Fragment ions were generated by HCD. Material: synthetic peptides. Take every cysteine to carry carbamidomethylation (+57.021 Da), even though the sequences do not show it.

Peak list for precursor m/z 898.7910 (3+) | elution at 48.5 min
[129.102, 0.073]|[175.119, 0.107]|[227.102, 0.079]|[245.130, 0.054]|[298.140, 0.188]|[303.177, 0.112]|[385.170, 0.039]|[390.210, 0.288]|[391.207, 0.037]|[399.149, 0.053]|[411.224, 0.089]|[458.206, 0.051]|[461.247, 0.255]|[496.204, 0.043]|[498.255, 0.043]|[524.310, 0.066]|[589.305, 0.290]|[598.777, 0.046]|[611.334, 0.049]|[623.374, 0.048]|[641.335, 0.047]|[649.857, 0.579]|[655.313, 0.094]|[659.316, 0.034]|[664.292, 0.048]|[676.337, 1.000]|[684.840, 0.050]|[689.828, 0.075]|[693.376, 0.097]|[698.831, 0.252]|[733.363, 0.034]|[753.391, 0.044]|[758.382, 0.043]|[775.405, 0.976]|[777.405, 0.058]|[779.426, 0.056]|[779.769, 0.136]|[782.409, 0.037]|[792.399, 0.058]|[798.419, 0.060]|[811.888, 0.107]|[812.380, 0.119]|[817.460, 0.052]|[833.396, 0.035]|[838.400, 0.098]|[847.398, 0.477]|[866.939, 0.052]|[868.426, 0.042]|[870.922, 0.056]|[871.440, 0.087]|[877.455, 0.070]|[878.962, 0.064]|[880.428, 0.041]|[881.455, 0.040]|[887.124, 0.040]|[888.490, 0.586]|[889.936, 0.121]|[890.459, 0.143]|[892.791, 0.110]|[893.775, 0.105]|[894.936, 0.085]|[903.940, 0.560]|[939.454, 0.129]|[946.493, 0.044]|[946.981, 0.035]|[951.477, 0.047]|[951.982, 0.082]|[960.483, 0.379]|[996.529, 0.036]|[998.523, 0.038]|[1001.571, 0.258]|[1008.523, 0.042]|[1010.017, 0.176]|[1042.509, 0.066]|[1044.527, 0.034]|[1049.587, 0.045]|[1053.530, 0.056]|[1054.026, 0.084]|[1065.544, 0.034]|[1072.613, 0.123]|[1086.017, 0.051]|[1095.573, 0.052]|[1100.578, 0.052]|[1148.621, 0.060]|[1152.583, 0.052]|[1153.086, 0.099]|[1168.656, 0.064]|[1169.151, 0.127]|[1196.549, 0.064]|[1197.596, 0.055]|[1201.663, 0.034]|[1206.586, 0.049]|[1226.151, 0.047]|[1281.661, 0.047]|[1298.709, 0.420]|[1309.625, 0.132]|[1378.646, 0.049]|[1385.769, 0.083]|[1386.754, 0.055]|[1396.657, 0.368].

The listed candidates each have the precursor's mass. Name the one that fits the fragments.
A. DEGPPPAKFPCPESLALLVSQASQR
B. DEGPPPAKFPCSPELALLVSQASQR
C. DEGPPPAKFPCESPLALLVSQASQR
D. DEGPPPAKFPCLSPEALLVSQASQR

DEGPPPAKFPCLSPEALLVSQASQR (D).

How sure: 0.99
Peak identities: y1 at 175.119 | y2 at 303.177 | y3 at 390.210 | y4 at 461.247 | y5 at 589.305 | y6 at 676.337 | y7 at 775.405 | y8 at 888.490 | y9 at 1001.571 | y10 at 1072.613 | y11 at 1201.663 | y12 at 1298.709 | y12^2 at 649.857 | y13^2 at 693.376 | y17^2 at 951.982 | y21^2 at 1148.621 | b4 at 399.149 | b5 at 496.204 | b7 at 664.292 | b9 at 939.454 | b11 at 1196.549 | b11^2 at 598.777 | b12 at 1309.625 | b12^2 at 655.313 | b13 at 1396.657 | b13^2 at 698.831 | b15^2 at 811.888 | b16^2 at 847.398 | b17^2 at 903.940 | b18^2 at 960.483 | b19^2 at 1010.017 | b20^2 at 1053.530 | b22^2 at 1153.086 | y6-NH3 at 659.316 | y7-NH3 at 758.382 | b13-H2O at 1378.646 | b13-H2O^2 at 689.828 | b16-H2O^2 at 838.400 | b17-H2O^2 at 894.936 | b18-H2O^2 at 951.477 | b20-H2O^2 at 1044.527 | precursor-H2O^3 at 892.791 | int(PE) at 227.102 | int(FP) at 245.130 | int(PEA) at 298.140 | int(SPEA) at 385.170 | int(PEAL) at 411.224 | int(PCLS) at 458.206 | int(PEALL) at 524.310 | int(PEALLV) at 623.374 | b20^2 iso1 at 1054.026